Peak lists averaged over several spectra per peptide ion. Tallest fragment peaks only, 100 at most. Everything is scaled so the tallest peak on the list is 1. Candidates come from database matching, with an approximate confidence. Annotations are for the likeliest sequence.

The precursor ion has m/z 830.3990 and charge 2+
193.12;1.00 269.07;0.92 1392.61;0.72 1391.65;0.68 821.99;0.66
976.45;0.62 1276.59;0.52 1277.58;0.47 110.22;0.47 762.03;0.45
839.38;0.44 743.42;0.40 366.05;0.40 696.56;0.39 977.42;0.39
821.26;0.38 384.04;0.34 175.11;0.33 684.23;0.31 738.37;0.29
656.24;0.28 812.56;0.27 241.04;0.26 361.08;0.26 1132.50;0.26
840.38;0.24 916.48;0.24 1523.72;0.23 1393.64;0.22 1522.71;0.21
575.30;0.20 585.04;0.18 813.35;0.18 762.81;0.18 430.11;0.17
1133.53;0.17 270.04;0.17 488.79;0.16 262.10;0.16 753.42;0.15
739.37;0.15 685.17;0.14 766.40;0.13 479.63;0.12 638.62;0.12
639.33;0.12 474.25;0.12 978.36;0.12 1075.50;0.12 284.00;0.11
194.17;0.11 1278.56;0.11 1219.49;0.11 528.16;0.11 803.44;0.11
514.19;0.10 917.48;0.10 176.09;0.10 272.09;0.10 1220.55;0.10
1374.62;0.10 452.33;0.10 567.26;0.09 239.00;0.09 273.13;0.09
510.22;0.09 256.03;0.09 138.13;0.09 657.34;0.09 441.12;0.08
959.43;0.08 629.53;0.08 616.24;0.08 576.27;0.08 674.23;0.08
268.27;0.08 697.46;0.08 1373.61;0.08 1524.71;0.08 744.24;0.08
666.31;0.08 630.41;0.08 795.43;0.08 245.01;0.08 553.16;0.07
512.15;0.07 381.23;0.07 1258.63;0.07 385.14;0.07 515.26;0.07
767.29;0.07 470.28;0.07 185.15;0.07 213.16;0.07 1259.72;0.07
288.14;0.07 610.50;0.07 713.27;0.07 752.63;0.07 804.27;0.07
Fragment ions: 175.11: y1 | 262.10: y2 | 361.08: y3 | 474.25: y4 | 575.30: y5 | 738.37: y6 | 839.38: y7 | 976.45: y8 | 488.79: y8++ | 1075.50: y9 | 1132.50: y10 | 1219.49: y11 | 610.50: y11++ | 1276.59: y12 | 1391.65: y13 | 696.56: y13++ | 1522.71: y14 | 762.03: y14++ | 269.07: b2 | 384.04: b3 | 441.12: b4 | 528.16: b5 | 585.04: b6 | 684.23: b7 | 743.42: b14++ | 245.01: y2-NH3 | 959.43: y8-NH3 | 1258.63: y12-H2O | 1373.61: y13-H2O | 1374.62: y13-NH3 | 366.05: b3-H2O | 666.31: b7-H2O | 241.04: a2 | 656.24: a7 | 567.26: b6-H2O or y10++ | 385.14: b3 M+1 | 576.27: y5 M+1 | 685.17: b7 M+1 | 739.37: y6 M+1 | 840.38: y7 M+1 | 977.42: y8 M+1 | 1133.53: y10 M+1 | 1220.55: y11 M+1 | 1259.72: y12-H2O M+1 | 1277.58: y12 M+1 | 1392.61: y13 M+1 | 1523.72: y14 M+1
Ranked matches:
1. HMDGSGVHTYTLVSR (almost certain, 99%)
Molecular formula: C70H110N22O23S
Intensity explained: 61%
Bond coverage: 14 of 14
Source protein: Catalase isozyme 2 (CAT2, P12365)

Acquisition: Sample: Zea mays. For these spectra the fragmentation method was HCD. Fragment masses are of low resolution, good to about 0.5 m/z.